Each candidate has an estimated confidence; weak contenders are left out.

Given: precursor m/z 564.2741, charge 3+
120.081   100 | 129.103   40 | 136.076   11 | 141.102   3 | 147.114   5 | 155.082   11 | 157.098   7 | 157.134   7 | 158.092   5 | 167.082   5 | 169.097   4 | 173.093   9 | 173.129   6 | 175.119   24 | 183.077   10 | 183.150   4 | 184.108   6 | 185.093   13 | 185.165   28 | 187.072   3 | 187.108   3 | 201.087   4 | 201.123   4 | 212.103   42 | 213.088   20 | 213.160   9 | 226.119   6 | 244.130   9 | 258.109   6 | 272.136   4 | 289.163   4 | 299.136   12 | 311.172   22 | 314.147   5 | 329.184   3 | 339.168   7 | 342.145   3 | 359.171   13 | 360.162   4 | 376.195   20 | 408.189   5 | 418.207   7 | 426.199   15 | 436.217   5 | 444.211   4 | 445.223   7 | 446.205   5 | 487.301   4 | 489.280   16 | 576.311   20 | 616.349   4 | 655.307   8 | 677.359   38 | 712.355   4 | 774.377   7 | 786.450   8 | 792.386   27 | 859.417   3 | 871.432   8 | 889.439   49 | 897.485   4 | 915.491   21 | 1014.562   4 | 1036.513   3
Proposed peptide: EAGVSPNFPDTSLSNR
Est. probability: 0.99
Modified residues: none
Chemical formula: C71H111N21O27
Theoretical neutral mass: 1689.7958 Da
Error: +2.7 ppm
Share of listed intensity explained: 77%
Bond coverage: 12 of 15
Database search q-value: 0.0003
Source protein: Peptidoglycan-associated protein (pal, A0A0K2GHI3)
Observed mass: 1689.800 Da
Stretches of unproven order: E1-A2, V4-S5, P6-N7
Labelled peaks:
Imm-F: 120.081
int GV-CO: 129.103
int GV: 157.098
y1-NH3: 158.092
int SP-H2O: 167.082
int VS-H2O: 169.097
a2: 173.093
int SL-CO: 173.129
y1: 175.119
b2-H2O: 183.077
int PN-CO: 184.108
int SP: 185.093
int VS: 187.108
b2: 201.087
int SL: 201.123
int PN: 212.103
int PD: 213.088
int GVS-H2O: 226.119
int GVS: 244.130
b3: 258.109
y2-NH3: 272.136
y2: 289.163
int SPN: 299.136
b4-H2O: 339.168
y3-NH3: 359.171
y3: 376.195
b5-H2O: 426.199
y8-H2O(2+): 436.217
b5: 444.211
y8(2+): 445.223
int SPNF: 446.205
y4: 489.280
y5: 576.311
b7: 655.307
y6: 677.359
y7-H2O: 774.377
y7: 792.386
y8-H2O: 871.432
y8: 889.439
y9: 1036.513
Probable second peptide in the scan: IVEGLEQLAR [z=2] - b2 213.160, y4 487.301, y7 786.450, y8 915.491, y9 1014.562

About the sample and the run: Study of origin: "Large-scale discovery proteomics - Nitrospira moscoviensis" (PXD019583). The sample originates from Nitrospira moscoviensis. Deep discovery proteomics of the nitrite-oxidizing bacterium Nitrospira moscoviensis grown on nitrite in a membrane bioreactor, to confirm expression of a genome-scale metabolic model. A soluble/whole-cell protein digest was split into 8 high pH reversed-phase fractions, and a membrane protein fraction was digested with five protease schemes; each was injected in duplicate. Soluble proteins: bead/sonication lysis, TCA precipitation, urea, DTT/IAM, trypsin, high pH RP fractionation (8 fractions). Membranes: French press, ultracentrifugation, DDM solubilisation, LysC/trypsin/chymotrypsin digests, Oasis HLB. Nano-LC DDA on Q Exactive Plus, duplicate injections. Conditions of this sample: strain: M-1; genome: NZ_CP011801.1; material: cells; medium: NOB mineral salts medium with nitrite; setting: membrane bioreactor, steady state; extract: membrane protein fraction (DDM solubilised). Proteins were cut into peptides with trypsin.